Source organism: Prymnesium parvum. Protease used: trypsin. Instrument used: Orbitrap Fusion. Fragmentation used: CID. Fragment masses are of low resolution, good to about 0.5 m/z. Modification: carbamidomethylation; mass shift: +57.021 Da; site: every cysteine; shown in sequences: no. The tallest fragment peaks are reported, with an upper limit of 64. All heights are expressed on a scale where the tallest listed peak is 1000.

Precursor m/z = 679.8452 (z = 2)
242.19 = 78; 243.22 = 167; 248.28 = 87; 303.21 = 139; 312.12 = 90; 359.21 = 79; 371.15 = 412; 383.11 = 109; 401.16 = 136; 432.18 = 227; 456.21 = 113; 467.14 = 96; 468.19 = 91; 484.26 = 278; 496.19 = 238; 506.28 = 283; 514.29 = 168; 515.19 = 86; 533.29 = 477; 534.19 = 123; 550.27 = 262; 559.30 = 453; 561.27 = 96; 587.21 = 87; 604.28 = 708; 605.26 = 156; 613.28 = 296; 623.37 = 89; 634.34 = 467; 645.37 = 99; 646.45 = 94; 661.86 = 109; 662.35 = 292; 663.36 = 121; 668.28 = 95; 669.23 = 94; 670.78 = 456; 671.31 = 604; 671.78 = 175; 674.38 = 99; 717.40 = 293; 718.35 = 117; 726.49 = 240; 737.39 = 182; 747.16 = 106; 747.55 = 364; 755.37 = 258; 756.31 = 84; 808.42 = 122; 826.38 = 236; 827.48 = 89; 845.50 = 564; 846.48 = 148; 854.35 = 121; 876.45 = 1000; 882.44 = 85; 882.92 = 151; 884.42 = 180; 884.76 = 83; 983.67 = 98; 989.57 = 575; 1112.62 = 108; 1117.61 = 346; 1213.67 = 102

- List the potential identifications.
  EEAAIQIATEQR, 0.99

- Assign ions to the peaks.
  [(303.21, "y2"), (432.18, "y3"), (533.29, "y4"), (604.28, "y5"), (717.40, "y6"), (359.21, "y6^2"), (845.50, "y7"), (401.16, "b4"), (514.29, "b5"), (755.37, "b7"), (826.38, "b8"), (242.19, "b2-NH3"), (312.12, "b3-H2O"), (383.11, "b4-H2O"), (496.19, "b5-H2O"), (737.39, "b7-H2O"), (808.42, "b8-H2O"), (671.31, "parent-H2O^2"), (534.19, "y4 M+1"), (605.26, "y5 M+1"), (718.35, "y6 M+1"), (756.31, "b7 M+1"), (827.48, "b8 M+1"), (846.48, "y7 M+1")]